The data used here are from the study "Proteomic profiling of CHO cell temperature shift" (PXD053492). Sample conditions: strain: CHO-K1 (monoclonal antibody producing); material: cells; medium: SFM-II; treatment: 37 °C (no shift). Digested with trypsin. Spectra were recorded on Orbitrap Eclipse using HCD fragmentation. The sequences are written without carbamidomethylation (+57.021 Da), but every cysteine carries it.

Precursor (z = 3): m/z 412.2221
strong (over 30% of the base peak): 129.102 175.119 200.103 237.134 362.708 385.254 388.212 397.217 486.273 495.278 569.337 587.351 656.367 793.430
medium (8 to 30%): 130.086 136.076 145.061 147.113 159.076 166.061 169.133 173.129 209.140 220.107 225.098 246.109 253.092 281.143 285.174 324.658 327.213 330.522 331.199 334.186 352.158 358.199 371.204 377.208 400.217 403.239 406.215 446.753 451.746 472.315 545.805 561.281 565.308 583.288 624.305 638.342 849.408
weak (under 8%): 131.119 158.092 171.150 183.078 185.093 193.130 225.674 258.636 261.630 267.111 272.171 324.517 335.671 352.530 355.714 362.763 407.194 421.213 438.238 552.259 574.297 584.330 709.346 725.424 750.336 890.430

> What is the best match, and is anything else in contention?
SGTPVHSPSPIR, probability 0.99

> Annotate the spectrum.
175.119 -> y1 | 385.254 -> y3 | 193.130 -> y3 2+ | 569.337 -> y5 | 285.174 -> y5 2+ | 656.367 -> y6 | 793.430 -> y7 | 397.217 -> y7 2+ | 446.753 -> y8 2+ | 495.278 -> y9 2+ | 330.522 -> y9 3+ | 545.805 -> y10 2+ | 145.061 -> b2 | 246.109 -> b3 | 158.092 -> y1-NH3 | 388.212 -> y7-H2O 2+ | 438.238 -> y8-NH3 2+ | 486.273 -> y9-H2O 2+ | 565.308 -> y11-H2O 2+ | 561.281 -> b6-H2O | 281.143 -> b6-H2O 2+ | 324.658 -> b7-H2O 2+ | 406.215 -> prec-H2O 3+ | 159.076 -> internal-GT | 185.093 -> internal-SP | 209.140 -> internal-VH-CO | 225.098 -> internal-HS | 237.134 -> internal-VH | 334.186 -> internal-PVH